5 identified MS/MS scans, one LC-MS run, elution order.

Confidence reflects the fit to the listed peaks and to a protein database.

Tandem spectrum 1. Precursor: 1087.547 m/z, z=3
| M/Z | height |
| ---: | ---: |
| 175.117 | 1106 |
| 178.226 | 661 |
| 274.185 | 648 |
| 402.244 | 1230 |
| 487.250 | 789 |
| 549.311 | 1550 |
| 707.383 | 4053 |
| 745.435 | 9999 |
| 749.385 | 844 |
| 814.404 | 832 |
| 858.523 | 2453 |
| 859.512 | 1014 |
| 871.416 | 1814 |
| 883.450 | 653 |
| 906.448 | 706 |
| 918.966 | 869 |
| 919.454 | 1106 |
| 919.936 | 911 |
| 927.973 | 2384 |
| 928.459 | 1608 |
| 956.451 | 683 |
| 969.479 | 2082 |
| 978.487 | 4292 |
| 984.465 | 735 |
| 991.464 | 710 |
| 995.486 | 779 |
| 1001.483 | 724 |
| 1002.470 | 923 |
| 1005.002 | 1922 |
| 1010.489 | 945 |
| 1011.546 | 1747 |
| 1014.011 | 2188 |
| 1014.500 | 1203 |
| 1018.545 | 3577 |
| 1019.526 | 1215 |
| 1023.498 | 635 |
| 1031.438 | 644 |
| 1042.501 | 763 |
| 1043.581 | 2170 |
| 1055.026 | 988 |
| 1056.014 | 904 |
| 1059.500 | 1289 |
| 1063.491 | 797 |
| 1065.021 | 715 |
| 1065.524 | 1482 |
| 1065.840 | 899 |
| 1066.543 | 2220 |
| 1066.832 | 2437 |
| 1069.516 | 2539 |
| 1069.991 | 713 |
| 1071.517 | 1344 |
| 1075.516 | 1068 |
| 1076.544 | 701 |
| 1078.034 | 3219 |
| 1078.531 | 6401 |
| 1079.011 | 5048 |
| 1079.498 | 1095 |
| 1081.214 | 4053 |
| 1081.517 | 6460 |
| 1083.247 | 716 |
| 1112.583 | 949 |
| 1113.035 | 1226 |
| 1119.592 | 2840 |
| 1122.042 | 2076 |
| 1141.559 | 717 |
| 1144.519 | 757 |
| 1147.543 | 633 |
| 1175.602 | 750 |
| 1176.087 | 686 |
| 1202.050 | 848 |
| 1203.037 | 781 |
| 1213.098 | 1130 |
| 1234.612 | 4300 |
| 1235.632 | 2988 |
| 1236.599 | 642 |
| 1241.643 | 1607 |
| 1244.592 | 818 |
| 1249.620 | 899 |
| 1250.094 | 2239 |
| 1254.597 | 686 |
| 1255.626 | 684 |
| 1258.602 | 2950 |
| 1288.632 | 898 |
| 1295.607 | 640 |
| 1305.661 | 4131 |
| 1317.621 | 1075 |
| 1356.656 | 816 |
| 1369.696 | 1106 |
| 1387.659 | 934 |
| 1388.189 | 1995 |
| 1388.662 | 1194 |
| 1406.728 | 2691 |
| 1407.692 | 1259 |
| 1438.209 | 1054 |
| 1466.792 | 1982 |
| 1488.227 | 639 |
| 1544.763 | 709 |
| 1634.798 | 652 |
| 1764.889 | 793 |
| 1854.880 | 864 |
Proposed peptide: GTQVTPTRAVTEQQEDLTADTC[+57.0215]LPVFQVR, 0.99
Calculated mass: 3259.6143 Da
Ions assigned:
mz,ion
175.117,y1
274.185,y2
402.244,y3
487.250,b5
549.311,y4
745.435,y6
749.385,b14(2+)
858.523,y7
871.416,b16(2+)
918.966,b17-H2O(2+)
919.454,b17-NH3(2+)
927.973,b17(2+)
969.479,b18-H2O(2+)
978.487,b18(2+)
1001.483,y17-H2O(2+)
1005.002,b19-H2O(2+)
1010.489,y17(2+)
1011.546,b10
1014.011,b19(2+)
1018.545,y8
1071.517,b20(2+)
1113.035,b21-H2O(2+)
1119.592,y9
1122.042,b21(2+)
1202.050,b22(2+)
1234.612,y10
1241.643,b12
1250.094,b23-NH3(2+)
1258.602,b23(2+)
1288.632,y22(2+)
1305.661,y11
1356.656,b25(2+)
1369.696,b13
1406.728,y12
1438.209,y25(2+)
1634.798,y14

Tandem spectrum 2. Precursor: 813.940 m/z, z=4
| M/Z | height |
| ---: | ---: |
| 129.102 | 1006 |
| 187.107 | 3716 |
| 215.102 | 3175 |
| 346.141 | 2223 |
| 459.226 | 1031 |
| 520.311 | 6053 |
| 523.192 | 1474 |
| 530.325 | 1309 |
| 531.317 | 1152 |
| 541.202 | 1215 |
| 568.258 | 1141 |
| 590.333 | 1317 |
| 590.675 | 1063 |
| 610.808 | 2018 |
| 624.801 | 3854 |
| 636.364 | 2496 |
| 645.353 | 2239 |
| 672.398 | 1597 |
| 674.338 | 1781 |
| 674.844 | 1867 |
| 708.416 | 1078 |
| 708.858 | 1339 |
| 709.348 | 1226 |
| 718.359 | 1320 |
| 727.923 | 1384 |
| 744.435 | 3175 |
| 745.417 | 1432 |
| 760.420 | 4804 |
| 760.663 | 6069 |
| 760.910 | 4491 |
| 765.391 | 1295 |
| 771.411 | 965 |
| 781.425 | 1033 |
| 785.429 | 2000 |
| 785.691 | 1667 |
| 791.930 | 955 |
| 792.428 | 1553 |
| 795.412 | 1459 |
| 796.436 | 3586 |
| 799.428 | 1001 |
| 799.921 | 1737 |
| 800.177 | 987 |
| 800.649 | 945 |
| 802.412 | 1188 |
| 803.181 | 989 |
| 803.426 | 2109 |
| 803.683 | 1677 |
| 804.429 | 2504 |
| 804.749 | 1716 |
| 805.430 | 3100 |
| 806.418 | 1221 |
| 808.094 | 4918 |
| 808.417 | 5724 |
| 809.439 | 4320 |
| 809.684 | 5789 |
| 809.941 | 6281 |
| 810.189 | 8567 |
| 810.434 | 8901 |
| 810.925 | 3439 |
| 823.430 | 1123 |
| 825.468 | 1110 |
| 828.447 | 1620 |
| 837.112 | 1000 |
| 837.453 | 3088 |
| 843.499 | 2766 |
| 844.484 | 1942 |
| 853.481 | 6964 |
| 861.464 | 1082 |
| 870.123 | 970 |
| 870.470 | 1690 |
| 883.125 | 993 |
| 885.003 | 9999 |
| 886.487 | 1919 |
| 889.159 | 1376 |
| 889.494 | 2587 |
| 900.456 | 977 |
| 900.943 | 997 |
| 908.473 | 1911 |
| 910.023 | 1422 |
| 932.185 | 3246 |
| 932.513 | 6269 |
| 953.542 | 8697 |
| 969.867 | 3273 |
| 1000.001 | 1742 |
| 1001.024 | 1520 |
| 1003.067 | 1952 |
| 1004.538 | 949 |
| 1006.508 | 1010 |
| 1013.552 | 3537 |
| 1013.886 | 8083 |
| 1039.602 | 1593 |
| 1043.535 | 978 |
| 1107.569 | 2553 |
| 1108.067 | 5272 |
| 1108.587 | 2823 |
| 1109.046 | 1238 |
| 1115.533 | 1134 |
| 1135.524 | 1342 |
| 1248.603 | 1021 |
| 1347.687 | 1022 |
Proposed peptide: DVMLENYRNLVSLGGHSISKPVVVDLLER, 0.99
Calculated mass: 3251.7336 Da
Ions assigned:
mz,ion
187.107,a2
215.102,b2
346.141,b3
459.226,b4
520.311,y9(2+)
530.325,y4
531.317,y14(3+)
568.258,b9(2+)
624.801,b10(2+)
645.353,y5
674.338,b11(2+)
674.844,b11(2+) iso1
708.858,b12-H2O(2+)
709.348,b12-NH3(2+)
727.923,y13(2+)
744.435,y6
760.420,y27(4+)
765.391,b13-H2O(2+)
809.439,prec-H2O(4+)
809.684,prec-NH3(4+)
809.941,prec-NH3(4+) iso1
810.189,prec-NH3(4+) iso2
810.434,prec-NH3(4+) iso3
825.468,y7-H2O
837.112,b23(3+)
843.499,y7
844.484,y16-H2O(2+)
853.481,y16(2+)
870.123,b24(3+)
889.159,y24(3+)
889.494,y24(3+) iso1
908.473,b25(3+)
910.023,y17(2+)
932.185,y25(3+)
932.513,y25(3+) iso1
953.542,y18(2+)
969.867,y26(3+)
1000.001,b18(2+)
1003.067,y19(2+)
1013.552,y27(3+)
1013.886,y27(3+) iso1
1039.602,y9
1043.535,b19(2+)
1107.569,b20(2+)
1108.067,b20(2+) iso1
1135.524,b9
1248.603,b10
1347.687,b11

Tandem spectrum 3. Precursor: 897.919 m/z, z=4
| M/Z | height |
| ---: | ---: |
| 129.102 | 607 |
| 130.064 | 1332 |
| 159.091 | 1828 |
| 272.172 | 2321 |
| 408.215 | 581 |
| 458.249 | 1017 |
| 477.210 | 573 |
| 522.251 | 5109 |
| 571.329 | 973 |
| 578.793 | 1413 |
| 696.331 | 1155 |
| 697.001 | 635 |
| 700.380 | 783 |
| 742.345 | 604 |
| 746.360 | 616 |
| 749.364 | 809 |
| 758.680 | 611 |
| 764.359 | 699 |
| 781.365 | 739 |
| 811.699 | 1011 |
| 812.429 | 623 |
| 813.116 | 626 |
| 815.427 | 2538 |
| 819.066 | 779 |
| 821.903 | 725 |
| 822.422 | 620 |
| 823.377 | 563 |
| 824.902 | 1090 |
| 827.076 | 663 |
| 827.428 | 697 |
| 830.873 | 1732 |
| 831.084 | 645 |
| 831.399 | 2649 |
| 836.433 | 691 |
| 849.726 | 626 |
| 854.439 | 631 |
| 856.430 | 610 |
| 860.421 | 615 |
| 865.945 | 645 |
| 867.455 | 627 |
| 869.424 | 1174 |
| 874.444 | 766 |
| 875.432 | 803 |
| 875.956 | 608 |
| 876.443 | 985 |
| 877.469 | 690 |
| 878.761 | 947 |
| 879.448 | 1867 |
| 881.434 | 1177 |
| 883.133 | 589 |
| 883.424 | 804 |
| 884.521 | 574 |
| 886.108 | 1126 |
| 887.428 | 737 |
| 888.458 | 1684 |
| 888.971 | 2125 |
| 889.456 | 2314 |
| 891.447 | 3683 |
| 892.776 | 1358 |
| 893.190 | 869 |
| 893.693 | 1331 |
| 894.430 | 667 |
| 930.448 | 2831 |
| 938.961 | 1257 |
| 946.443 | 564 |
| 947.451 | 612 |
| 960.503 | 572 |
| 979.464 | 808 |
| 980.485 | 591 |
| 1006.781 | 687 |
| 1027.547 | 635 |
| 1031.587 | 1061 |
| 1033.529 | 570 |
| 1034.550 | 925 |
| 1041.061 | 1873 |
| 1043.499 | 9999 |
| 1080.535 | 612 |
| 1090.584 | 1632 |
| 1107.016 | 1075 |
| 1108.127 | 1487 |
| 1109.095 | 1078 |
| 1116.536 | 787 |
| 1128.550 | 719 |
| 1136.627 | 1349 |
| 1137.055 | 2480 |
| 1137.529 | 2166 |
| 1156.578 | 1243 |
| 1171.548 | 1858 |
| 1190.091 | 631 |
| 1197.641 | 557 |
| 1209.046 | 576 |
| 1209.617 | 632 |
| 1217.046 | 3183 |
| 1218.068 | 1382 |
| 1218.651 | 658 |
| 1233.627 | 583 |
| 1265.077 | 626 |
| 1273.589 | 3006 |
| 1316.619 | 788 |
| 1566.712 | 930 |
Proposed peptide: TPTYHLTETGKNWIEGEEWC[+57.0215]LPDMELWPR, 0.90
Calculated mass: 3587.6490 Da
Ions assigned:
mz,ion
159.091,immonium W
272.172,y2
458.249,y3
522.251,y8(2+)
571.329,y4
578.793,y9(2+)
696.331,b18(3+)
700.380,y5
811.699,b20(3+)
821.903,b14(2+)
946.443,y7
947.451,y7 iso1
979.464,b17(2+)
1006.781,b25(3+)
1043.499,y8
1156.578,y9
1217.046,b20(2+)
1265.077,b21-NH3(2+)
1273.589,b21(2+)
1316.619,y10

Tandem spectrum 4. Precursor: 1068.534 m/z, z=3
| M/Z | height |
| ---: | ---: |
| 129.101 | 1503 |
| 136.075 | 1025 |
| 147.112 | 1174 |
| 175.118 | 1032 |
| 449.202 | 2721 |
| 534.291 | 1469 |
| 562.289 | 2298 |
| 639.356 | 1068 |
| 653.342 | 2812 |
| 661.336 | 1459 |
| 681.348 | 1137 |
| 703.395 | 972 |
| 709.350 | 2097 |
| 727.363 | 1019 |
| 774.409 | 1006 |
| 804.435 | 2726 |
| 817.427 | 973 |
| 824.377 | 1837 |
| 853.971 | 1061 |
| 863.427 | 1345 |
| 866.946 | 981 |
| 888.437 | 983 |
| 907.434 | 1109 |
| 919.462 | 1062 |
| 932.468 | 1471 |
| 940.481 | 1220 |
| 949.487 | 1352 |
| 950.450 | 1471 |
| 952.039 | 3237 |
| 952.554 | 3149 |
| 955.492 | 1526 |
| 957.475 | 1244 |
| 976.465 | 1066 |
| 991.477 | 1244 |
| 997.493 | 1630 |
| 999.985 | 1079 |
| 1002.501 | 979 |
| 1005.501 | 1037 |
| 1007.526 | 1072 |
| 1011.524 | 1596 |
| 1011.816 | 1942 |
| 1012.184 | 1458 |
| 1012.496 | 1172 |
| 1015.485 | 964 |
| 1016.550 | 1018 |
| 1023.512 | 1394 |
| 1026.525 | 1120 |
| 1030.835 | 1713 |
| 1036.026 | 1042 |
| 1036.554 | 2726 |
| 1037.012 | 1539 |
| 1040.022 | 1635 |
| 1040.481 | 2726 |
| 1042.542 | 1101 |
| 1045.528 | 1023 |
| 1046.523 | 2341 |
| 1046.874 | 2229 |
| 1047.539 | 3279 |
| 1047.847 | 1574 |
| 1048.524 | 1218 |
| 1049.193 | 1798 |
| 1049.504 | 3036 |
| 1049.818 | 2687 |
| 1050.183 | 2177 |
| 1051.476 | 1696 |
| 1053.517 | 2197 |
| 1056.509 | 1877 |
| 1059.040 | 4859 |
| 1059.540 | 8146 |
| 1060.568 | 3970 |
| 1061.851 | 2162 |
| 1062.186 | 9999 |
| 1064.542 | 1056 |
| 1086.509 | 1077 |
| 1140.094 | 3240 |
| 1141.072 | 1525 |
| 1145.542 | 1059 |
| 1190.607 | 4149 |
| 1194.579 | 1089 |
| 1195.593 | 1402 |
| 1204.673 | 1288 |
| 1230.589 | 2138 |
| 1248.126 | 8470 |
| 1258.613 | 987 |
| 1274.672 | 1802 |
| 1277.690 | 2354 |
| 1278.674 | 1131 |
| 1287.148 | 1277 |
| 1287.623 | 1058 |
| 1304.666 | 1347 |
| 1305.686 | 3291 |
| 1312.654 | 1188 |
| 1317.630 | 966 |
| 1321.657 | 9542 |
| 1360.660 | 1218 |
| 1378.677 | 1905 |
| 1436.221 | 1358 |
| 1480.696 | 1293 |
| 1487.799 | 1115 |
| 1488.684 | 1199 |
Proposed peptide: LGYDLFDTC[+57.0215]SEPVVAMKPSLMFLAKAGSR, 0.90
Calculated mass: 3202.5865 Da
Ions assigned:
mz,ion
136.075,immonium Y
175.118,y1
449.202,b4
534.291,a5
562.289,b5
639.356,y12(2+)
703.395,y13(2+)
709.350,b6
804.435,y15(2+)
824.377,b7
853.971,y16(2+)
907.434,b8-H2O
952.039,y18(2+)
957.475,y26(3+)
1012.496,b18(2+)
1016.550,y19(2+)
1030.835,y28(3+)
1140.094,y21(2+)
1190.607,y22(2+)
1248.126,y23(2+)
1277.690,y12
1312.654,y24-H2O(2+)
1321.657,y24(2+)

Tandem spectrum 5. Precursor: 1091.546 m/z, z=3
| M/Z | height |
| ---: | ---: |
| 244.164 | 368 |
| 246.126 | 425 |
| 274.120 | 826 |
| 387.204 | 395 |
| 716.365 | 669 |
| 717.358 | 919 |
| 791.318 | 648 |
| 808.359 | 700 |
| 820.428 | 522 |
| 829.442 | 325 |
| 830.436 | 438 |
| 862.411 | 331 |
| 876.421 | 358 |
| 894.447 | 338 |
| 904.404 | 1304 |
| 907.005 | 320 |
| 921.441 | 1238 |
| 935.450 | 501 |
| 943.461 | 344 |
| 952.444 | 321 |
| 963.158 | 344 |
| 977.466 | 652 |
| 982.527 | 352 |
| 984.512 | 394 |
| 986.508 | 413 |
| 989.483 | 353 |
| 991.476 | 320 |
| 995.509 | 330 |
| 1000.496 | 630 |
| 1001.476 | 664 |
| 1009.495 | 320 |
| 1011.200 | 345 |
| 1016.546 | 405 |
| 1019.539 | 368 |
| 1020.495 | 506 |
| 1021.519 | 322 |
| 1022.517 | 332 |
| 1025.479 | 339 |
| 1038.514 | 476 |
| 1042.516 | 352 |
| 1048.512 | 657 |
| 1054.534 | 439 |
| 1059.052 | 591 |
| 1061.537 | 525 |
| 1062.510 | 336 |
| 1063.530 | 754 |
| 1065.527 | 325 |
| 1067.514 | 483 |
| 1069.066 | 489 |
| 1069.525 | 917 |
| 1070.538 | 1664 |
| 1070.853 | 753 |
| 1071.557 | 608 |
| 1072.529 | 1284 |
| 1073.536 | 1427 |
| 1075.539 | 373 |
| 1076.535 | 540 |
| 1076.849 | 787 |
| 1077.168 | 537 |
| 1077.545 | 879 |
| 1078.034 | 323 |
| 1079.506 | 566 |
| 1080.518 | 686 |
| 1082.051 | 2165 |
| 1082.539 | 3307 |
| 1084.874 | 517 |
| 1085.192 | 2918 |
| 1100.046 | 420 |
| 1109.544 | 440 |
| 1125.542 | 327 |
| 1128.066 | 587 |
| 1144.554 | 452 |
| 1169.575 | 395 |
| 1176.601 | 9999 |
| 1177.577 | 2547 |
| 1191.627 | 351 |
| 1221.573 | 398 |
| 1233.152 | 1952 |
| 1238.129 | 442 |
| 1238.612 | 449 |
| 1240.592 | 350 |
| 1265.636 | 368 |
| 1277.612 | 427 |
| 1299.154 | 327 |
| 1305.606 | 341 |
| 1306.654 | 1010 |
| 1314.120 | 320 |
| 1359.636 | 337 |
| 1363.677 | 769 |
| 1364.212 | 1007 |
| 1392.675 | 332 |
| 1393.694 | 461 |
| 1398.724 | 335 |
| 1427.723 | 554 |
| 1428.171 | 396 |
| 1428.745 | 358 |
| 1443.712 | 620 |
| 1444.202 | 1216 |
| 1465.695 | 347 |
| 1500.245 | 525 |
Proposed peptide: C[+57.0215]ILC[+57.0215]NFLPGC[+57.0215]WLVGDVAGSRQPSAPQTLR, 0.90
Calculated mass: 3271.6053 Da
Ions assigned:
mz,ion
246.126,a2
274.120,b2
387.204,b3
791.318,b6-NH3
808.359,b6
820.428,y16(2+)
904.404,b7-NH3
921.441,b7
1000.496,y27(3+)
1001.476,b8-NH3
1019.539,y19(2+)
1128.066,y21(2+)
1176.601,y22(2+)
1233.152,y23(2+)
1306.654,y24(2+)
1363.677,y25(2+)
1443.712,y26(2+)
1444.202,y26(2+) iso1
1500.245,y27(2+)

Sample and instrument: Sample conditions: run type: standard. Fragmentation method: HCD. No biological sample was used; the peptides were synthesised.